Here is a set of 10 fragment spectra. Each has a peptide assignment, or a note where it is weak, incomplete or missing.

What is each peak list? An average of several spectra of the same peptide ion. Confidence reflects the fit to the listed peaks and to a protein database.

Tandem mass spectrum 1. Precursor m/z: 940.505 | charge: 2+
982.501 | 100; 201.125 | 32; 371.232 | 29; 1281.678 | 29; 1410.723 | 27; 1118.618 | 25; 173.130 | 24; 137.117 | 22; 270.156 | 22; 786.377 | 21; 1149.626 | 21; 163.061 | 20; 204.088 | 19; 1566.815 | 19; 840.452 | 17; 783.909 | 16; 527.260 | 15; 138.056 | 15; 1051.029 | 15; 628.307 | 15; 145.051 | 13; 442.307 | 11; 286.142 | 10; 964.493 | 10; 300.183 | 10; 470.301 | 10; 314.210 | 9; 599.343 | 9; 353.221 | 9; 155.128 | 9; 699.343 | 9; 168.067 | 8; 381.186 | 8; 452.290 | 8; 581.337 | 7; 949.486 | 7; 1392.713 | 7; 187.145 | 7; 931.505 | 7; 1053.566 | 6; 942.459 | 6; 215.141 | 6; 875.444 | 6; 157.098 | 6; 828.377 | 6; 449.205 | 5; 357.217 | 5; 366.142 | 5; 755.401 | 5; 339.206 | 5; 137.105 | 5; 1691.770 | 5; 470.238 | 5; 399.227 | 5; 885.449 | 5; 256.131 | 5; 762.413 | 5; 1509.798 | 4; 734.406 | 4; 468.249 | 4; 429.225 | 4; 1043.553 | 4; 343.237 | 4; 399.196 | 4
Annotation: 982.501 y8, 201.125 b2, 1410.723 y13, 173.130 a2, 786.377 y6, 1566.815 y14, 840.452 y15 2+, 783.909 y14 2+, 964.493 y8-H2O, 470.301 b4, 314.210 b3, 452.290 b4-H2O, 1392.713 y13-H2O, 931.505 prec-H2O 2+, 885.449 y7
Assignment: SLLRGTRGGPVTEDFFK, probability 90%

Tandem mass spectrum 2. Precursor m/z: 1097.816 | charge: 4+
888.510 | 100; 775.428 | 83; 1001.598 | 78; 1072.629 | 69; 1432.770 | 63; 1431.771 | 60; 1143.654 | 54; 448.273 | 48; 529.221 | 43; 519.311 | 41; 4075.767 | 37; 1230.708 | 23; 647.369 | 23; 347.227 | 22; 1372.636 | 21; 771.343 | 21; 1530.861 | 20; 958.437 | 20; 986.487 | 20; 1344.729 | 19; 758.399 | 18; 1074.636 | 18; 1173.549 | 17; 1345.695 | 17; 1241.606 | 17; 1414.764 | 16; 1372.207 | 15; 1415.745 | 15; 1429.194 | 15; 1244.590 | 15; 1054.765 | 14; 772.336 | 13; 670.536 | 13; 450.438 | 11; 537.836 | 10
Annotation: 888.510 y8, 775.428 y7, 1001.598 y9, 1072.629 y10, 1432.770 y14 iso1, 1431.771 y14, 1143.654 y11, 448.273 y4, 519.311 y5, 1230.708 y12, 647.369 y6, 347.227 y3, 1530.861 y15, 986.487 b27 3+, 1344.729 y13, 758.399 y7-NH3
Assignment: MRTGVAC[Carbamidomethyl]SVSQAQKDELILEGNDIELVSNSAALIQQATTVK, probability 90%

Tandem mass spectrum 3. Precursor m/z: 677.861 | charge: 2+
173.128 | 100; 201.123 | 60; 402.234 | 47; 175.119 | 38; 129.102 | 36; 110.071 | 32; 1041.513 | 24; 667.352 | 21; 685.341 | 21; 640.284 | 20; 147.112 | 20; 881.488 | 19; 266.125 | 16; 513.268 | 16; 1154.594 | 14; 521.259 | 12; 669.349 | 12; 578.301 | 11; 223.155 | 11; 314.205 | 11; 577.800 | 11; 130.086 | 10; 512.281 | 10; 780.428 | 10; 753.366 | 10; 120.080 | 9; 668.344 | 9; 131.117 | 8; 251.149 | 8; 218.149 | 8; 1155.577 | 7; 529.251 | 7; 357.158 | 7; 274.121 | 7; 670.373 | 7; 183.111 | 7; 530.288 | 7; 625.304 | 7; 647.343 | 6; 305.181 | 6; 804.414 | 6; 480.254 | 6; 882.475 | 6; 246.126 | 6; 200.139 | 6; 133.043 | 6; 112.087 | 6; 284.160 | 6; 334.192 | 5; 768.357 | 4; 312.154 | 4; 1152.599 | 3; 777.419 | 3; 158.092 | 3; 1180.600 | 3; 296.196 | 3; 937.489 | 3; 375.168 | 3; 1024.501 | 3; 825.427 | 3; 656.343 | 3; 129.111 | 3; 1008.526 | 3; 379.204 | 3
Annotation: 173.128 a2, 201.123 b2, 402.234 y4, 129.102 y1-H2O, 110.071 imm. H, 1041.513 y9, 667.352 y6, 147.112 y1, 881.488 y8, 266.125 int. HQ, 513.268 y5-NH3, 1154.594 y10, 521.259 y9 2+, 669.349 prec-NH3 2+, 578.301 y10 2+ iso1, 223.155 int. IH-CO, 314.205 b3, 577.800 y10 2+, 130.086 y1-NH3, 512.281 y5-H2O, 780.428 y7, 668.344 y6 iso1, 251.149 int. IH, 218.149 y2, 357.158 int. IC[Carbamidomethyl]T-H2O, 274.121 int. IC[Carbamidomethyl], 183.111 b2-H2O, 530.288 y5, 305.181 y3, 480.254 int. TIHQ, 246.126 int. IC[Carbamidomethyl]-CO, 200.139 y2-H2O, 133.043 imm. C(cam), 296.196 b3-H2O, 375.168 int. IC[Carbamidomethyl]T, 825.427 b7, 379.204 int. IHQ
Assignment: TVIC[Carbamidomethyl]TIHQPSAK, probability 99%

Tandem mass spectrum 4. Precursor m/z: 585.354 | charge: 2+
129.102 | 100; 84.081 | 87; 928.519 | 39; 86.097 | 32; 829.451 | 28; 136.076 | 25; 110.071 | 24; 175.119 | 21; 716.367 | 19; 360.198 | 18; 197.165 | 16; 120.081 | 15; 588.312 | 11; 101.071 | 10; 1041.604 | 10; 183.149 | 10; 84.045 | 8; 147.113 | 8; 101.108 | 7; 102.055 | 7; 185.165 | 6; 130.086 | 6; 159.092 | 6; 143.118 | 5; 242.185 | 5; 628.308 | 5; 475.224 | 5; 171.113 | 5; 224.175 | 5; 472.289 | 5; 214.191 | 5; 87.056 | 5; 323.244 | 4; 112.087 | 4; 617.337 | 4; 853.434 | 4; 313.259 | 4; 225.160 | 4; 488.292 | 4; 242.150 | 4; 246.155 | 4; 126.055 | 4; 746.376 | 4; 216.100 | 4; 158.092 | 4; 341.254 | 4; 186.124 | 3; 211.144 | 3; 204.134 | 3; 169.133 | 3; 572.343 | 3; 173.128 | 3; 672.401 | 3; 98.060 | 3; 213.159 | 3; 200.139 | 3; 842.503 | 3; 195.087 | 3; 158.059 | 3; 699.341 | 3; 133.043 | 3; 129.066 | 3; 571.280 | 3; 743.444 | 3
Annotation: 84.081 imm. K-NH3, 928.519 y8, 86.097 imm. L/I, 829.451 y7, 175.119 y1, 716.367 y6, 360.198 y3, 588.312 y5, 101.071 imm. Q, 1041.604 y9, 84.045 imm. Q-NH3, 101.108 a1, 242.185 b2, 475.224 y4, 224.175 b2-H2O, 214.191 a2, 87.056 imm. N, 323.244 b3-H2O, 112.087 imm. R-NH3, 313.259 a3, 225.160 b2-NH3, 246.155 y2, 158.092 y1-NH3, 341.254 b3, 699.341 y6-NH3, 571.280 y5-NH3
Assignment: KIVLQIDNAR, probability 99%

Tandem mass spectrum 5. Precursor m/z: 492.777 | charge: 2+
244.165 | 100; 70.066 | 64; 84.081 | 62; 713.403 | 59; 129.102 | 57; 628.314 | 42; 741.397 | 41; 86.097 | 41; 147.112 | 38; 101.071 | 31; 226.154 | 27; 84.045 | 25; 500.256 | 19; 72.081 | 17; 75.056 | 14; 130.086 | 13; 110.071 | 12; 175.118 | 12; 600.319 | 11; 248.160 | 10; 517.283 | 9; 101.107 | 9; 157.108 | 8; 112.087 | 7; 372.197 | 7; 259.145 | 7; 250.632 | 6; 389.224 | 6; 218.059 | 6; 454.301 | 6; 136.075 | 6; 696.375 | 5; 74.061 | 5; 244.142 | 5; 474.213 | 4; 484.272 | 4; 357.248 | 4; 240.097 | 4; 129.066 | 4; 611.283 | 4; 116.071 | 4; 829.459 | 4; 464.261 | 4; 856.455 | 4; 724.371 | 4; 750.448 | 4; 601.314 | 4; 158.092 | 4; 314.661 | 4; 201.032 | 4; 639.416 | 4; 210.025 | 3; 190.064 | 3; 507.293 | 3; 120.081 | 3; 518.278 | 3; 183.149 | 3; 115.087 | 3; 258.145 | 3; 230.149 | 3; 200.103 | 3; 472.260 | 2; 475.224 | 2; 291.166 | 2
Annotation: 244.165 y2, 70.066 imm. P, 84.081 imm. K-NH3, 129.102 y1-H2O, 628.314 b5, 741.397 b6, 86.097 imm. L/I, 147.112 y1, 226.154 y2-H2O, 84.045 imm. E-H2O, 130.086 y1-NH3, 101.107 imm. K, 112.087 imm. R-NH3, 484.272 prec-NH3 2+, 357.248 y3, 611.283 b5-NH3, 724.371 b6-NH3, 314.661 b5 2+, 472.260 y4
Assignment: ENIRDIPK, probability 98%

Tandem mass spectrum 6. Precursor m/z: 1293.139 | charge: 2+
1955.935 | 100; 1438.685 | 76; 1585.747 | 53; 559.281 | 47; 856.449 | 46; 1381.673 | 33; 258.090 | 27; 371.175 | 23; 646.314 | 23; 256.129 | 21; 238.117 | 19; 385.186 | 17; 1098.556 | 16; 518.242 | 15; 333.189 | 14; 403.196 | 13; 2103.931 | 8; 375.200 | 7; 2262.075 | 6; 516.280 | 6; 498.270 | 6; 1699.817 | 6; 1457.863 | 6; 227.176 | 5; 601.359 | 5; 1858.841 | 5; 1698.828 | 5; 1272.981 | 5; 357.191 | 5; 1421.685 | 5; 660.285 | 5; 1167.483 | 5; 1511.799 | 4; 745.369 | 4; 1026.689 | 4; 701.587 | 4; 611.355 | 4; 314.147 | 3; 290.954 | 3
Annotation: 559.281 y5, 856.449 y8, 371.175 int. PC[Carbamidomethyl]I, 646.314 y6, 256.129 int. PAS, 238.117 int. PAS-H2O, 518.242 int. FPC[Carbamidomethyl]I, 333.189 y3, 403.196 int. PASF, 2103.931 y19, 2262.075 y21, 1699.817 y16, 227.176 b2, 1421.685 y14-H2O, 660.285 int. PASFPC[Carbamidomethyl], 611.355 b6-H2O
Assignment: LLPASFPC[Carbamidomethyl]IFGPGEDQPLSPEASR, probability 90%

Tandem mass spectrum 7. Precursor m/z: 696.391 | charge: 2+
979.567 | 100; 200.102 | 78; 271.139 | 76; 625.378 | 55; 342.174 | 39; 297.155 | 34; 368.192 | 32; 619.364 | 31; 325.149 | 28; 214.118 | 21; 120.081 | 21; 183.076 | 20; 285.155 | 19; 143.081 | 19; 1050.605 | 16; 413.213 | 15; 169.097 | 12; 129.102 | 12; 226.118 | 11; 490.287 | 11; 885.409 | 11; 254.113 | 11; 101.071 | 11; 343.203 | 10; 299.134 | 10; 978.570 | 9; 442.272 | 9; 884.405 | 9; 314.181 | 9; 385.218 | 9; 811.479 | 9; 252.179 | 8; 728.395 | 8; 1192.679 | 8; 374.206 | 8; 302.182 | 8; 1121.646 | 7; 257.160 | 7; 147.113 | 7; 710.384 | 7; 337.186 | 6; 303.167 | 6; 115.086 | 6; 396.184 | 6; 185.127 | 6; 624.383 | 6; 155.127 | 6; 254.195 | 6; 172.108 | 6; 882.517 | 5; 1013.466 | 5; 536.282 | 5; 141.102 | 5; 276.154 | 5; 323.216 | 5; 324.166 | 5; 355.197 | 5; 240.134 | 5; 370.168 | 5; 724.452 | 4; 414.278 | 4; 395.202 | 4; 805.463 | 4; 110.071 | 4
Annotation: 979.567 y9, 200.102 b2, 271.139 b3, 342.174 b4, 325.149 b4-NH3, 214.118 int. VN, 183.076 b2-NH3, 285.155 int. AAAA, 143.081 int. AA, 1050.605 y10, 413.213 b5, 129.102 y1-H2O, 490.287 y9 2+, 254.113 b3-NH3, 101.071 a1, 314.181 a4, 385.218 a5, 1192.679 y12, 1121.646 y11, 147.113 y1, 115.086 int. AA-CO, 396.184 b5-NH3, 172.108 a2, 324.166 b4-H2O, 395.202 b5-H2O, 110.071 imm. H
Assignment: QAAAAVHPGKTVNK, probability 90%

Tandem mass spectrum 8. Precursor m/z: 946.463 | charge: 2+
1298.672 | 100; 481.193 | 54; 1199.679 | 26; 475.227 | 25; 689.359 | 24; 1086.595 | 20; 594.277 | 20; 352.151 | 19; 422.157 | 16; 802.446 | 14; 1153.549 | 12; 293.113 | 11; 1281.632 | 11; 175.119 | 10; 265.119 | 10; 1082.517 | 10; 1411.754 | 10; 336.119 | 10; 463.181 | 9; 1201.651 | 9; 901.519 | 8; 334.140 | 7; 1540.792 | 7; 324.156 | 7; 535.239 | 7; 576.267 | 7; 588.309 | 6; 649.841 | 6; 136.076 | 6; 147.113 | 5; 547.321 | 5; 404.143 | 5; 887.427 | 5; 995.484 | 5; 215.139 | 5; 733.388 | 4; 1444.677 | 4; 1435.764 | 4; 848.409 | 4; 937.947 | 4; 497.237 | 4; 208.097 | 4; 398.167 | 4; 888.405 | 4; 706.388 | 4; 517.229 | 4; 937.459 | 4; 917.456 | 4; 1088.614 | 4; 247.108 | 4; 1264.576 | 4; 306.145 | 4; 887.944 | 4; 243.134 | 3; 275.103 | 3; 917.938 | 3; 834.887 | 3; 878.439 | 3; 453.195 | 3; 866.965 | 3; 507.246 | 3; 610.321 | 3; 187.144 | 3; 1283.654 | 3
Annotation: 1298.672 y10, 481.193 b4, 689.359 b6-H2O, 594.277 b5, 352.151 b3, 1281.632 y10-NH3, 175.119 y1, 265.119 b2, 1411.754 y11, 463.181 b4-H2O, 334.140 b3-H2O, 1540.792 y12, 324.156 a3, 576.267 b5-H2O, 649.841 y10 2+, 136.076 imm. Y, 887.427 y14-NH3 2+, 215.139 int. EL-CO, 937.947 prec-NH3 2+, 706.388 y11 2+, 937.459 prec-H2O 2+, 247.108 b2-H2O, 243.134 int. EL, 453.195 a4
Assignment: TYSELLWM[Oxidation]HKSPPMR, probability 70% or TYSELLWMHKSPPM[Oxidation]R, probability 15%

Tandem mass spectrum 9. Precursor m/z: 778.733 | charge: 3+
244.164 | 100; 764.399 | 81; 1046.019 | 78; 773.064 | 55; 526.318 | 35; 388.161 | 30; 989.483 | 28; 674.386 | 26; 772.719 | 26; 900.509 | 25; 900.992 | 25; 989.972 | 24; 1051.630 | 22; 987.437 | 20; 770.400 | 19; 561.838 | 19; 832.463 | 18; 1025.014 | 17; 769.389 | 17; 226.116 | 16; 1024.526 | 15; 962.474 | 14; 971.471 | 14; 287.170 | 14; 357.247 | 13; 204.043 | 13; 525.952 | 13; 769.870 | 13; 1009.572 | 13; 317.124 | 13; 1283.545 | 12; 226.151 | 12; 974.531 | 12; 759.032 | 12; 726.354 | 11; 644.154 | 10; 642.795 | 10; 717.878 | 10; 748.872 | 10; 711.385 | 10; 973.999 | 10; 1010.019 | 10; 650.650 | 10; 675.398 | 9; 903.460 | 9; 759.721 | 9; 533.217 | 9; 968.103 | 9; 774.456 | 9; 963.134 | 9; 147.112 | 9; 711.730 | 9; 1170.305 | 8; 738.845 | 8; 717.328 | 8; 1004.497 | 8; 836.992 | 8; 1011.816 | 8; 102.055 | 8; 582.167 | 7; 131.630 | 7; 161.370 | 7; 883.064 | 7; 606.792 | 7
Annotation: 1046.019 y19 2+, 773.064 prec-NH3 3+, 989.483 y18 2+, 772.719 prec-H2O 3+, 989.972 y18 2+ iso1, 971.471 b8, 287.170 y3-H2O, 726.354 b6-NH3, 147.112 y1, 102.055 a1
Assignment: ENLVRMMPGRM[Oxidation]VGVTRDATGK, probability 30% or ENLVRMM[Oxidation]PGRMVGVTRDATGK, probability 15% or ENLVRM[Oxidation]MPGRMVGVTRDATGK, probability 15%

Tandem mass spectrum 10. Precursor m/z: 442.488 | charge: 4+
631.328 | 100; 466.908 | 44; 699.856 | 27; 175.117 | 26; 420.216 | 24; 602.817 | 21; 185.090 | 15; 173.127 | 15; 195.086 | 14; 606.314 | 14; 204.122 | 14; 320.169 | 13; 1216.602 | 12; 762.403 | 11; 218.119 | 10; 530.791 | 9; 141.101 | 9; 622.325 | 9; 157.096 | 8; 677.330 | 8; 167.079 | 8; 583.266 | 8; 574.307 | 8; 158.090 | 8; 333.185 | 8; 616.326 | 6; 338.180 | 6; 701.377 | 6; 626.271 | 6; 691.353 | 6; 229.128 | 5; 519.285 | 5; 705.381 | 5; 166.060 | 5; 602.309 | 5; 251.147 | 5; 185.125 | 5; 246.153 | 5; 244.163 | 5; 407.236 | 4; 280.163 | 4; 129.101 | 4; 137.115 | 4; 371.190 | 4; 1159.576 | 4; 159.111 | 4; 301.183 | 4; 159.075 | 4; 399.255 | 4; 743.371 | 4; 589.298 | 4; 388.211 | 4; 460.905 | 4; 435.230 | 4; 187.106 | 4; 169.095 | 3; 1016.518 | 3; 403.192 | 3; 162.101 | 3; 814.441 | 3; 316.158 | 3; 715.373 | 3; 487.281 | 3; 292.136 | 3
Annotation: 631.328 y13 2+, 466.908 y14 3+, 699.856 y14 2+, 175.117 y1, 602.817 y12 2+, 530.791 y10 2+, 622.325 y13-H2O 2+, 574.307 y11 2+, 691.353 y14-NH3 2+, 229.128 y2-NH3
Assignment: AAILHGGSPDFVGNGKAR, probability 90%

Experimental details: The biological material was derived from Mus musculus. Fragmentation | HCD.